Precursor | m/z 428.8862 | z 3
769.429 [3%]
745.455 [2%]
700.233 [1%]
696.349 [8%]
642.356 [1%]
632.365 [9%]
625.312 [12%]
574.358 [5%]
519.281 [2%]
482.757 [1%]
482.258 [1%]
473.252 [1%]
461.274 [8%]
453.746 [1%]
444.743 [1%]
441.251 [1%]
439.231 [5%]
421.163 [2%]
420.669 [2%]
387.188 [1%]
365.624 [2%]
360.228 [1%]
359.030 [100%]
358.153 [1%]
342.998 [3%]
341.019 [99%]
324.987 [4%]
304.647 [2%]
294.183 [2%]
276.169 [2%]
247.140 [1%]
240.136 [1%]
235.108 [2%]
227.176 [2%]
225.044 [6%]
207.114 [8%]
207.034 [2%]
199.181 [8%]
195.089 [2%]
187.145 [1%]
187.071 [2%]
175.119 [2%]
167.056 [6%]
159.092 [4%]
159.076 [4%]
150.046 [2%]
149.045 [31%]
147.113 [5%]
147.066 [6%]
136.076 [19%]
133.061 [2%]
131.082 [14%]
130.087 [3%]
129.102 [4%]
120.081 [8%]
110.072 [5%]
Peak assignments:
m/z 147.113: y1
m/z 294.183: y2
m/z 441.251: y3
m/z 769.429: y6
m/z 453.746: y7 2+
m/z 482.258: y8 2+
m/z 159.076: b2
m/z 129.102: y1-H2O
m/z 130.087: y1-NH3
m/z 276.169: y2-H2O
m/z 444.743: y7-H2O 2+
m/z 473.252: y8-H2O 2+
m/z 131.082: a2
m/z 110.072: Imm-H
m/z 120.081: Imm-F
m/z 136.076: Imm-Y
m/z 482.757: y8 2+ isotope
First choice: SAYGHTVQFFK (very high, 99%)
Elemental formula: C61H85N15O16
Monoisotopic mass: 1283.6299 Da
Error: +5.4 ppm
Cleavages seen: 7 of 10
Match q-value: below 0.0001
Taxon: Saccharomyces cerevisiae
Neutral mass: 1283.637 Da

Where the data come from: Organism of origin: Saccharomyces cerevisiae. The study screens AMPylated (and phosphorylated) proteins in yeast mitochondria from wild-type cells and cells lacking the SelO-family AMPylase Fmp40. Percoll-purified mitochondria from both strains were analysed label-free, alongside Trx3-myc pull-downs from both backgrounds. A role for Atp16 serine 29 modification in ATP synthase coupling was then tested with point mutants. Percoll-gradient purified mitochondria from YPGlyA-grown cells, guanidine lysis, acetone precipitation, tryptic digestion; Evosep One with Orbitrap Exploris 480, DDA positive mode; searches include phosphoadenosine (HKSTY) and phosphorylation variable modifications. Sample conditions: material: mitochondria; genotype: wild type; method: Orbitrap Exploris 480, DDA positive mode. Digestion was done with trypsin. The peptide ions were fragmented by HCD.